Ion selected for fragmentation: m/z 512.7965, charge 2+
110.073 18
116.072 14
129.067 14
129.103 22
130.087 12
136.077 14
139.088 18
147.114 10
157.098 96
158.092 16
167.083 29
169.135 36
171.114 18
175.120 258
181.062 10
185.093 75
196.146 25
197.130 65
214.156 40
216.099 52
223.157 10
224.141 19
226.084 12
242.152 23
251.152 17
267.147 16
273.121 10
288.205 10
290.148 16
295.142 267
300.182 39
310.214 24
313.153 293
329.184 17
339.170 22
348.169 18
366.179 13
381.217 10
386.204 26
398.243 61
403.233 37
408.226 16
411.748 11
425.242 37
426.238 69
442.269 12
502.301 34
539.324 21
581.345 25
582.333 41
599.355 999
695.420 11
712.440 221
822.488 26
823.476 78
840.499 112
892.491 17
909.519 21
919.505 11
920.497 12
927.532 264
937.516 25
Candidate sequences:
1. PSQLPVLDR, 0.99
PTMs: none | Calculated mass: 1023.5713 Da | Mass error: +7.0 ppm | Share of listed intensity explained: 89% | Source protein: Helicase SRCAP (SRCAP, Q6ZRS2) | Location: 3019-3027 | Organism: Homo sapiens | Observed mass: 1023.578 Da | Order not shown by the fragments: none
Annotation: y5 599.355, b3 313.153, b3-18 295.142, y8 927.532, y1 175.120, y6 712.440, y7 840.499, a2 157.098, y7-17 823.476, b2 185.093, b4 426.238, internal PV 197.130, a4 398.243, internal SQ 216.099, y5-17 582.333, internal QL-28 214.156, y5^2 300.182, y3 403.233, internal PVLD 425.242, internal PV-28 169.135, y4 502.301, b2-18 167.083, y3-17 386.204, y7-18 822.488, y5-18 581.345, internal LPV 310.214, internal QL 242.152, y8-18 909.519, internal SQL 329.184, b4-18 408.226, y1-17 158.092, y2 290.148, y6-17 695.420, y7-18^2 411.748, y2-17 273.121

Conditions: Species sampled: Homo sapiens. The peptides come from proteins digested with trypsin. Peptides were fragmented with HCD.